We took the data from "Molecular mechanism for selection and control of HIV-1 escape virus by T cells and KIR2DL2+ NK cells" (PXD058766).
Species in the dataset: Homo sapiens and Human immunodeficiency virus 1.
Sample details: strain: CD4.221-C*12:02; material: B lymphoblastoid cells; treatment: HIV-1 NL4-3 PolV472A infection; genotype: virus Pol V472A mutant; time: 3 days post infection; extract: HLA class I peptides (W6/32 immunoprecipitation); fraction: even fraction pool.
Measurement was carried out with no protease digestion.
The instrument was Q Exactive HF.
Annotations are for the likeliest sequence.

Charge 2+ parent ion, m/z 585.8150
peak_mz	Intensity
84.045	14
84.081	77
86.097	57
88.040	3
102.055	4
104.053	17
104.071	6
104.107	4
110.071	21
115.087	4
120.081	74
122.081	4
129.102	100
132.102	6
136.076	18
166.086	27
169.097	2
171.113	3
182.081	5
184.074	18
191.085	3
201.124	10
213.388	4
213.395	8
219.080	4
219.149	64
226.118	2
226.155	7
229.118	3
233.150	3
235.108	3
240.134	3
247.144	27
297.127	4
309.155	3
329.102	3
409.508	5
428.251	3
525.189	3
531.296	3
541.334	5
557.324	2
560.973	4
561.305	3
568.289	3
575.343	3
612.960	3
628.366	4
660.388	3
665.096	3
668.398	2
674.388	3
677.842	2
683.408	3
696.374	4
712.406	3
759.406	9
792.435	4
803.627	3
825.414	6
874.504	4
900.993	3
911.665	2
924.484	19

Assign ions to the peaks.
84.045 immonium E-H2O; 84.081 immonium K-NH3; 86.097 immonium L/I; 102.055 immonium E; 104.053 immonium M; 120.081 immonium F; 166.086 y1; 191.085 SM-CO internal; 201.124 LS internal; 219.080 SM internal; 219.149 a2; 229.118 VE internal; 247.144 b2; 297.127 y2; 428.251 VEKA internal; 674.388 b6; 696.374 y6; 825.414 y7; 874.504 b8; 924.484 y8

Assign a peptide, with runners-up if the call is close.
FVVEKALSMF
Match probability: 0.99

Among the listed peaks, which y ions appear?
y1, y2, y6, y7 and y8.

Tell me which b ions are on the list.
b2, b6 and b8.

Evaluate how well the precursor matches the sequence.
From the calculated m/z, 585.8150, an error of 0.0 ppm follows.

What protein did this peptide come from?
Fanconi anemia group I protein (FANCI, Q9NVI1, Homo sapiens), residues 193 to 202.